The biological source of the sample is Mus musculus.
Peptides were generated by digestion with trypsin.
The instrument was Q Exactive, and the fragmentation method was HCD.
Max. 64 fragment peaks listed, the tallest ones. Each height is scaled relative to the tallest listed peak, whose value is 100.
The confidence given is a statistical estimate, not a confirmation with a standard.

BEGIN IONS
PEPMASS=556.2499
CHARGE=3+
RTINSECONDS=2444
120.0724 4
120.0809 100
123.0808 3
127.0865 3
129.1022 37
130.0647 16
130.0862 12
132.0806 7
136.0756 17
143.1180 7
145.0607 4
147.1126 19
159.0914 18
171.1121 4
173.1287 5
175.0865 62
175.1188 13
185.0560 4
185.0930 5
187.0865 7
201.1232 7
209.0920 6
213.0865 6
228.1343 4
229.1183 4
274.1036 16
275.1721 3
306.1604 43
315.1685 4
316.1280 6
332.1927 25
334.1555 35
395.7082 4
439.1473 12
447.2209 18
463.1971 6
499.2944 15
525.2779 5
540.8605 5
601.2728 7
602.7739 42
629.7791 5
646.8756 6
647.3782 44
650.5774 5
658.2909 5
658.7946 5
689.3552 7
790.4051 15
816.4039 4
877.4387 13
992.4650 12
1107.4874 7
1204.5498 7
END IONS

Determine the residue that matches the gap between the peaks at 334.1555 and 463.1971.
Observed difference: 129.0416. Matching residue: glutamate (E). Residue mass: 129.0426.

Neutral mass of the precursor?
(m/z − 1.00728) × 3 = 1665.728 Da.

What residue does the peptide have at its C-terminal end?
Lysine (K)

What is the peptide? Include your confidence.
FWEPDDSTK[GG]DGQK
Match confidence: very strong

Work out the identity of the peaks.
120.0809: immonium F; 129.1022: y1-H2O; 130.0862: y1-NH3; 147.1126: y1; 159.0914: immonium W; 185.0930: internal PD-CO; 213.0865: internal PD; 275.1721: y2; 306.1604: a2; 315.1685: y3-NH3; 316.1280: internal WE; 332.1927: y3; 334.1555: b2; 395.7082: y6++; 447.2209: y4; 463.1971: b3; 602.7739: y10++; 658.2909: y11-H2O++; 658.7946: y11-H2O++ M+1; 689.3552: y5; 790.4051: y6; 877.4387: y7; 992.4650: y8; 1107.4874: y9; 1204.5498: y10

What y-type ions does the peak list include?
y1, y2, y3, y4, y5, y6, y7, y8, y9 and y10.

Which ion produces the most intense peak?
It is immonium F at m/z 120.0809: the immonium ion of phenylalanine.

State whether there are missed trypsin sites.
The peptide contains none.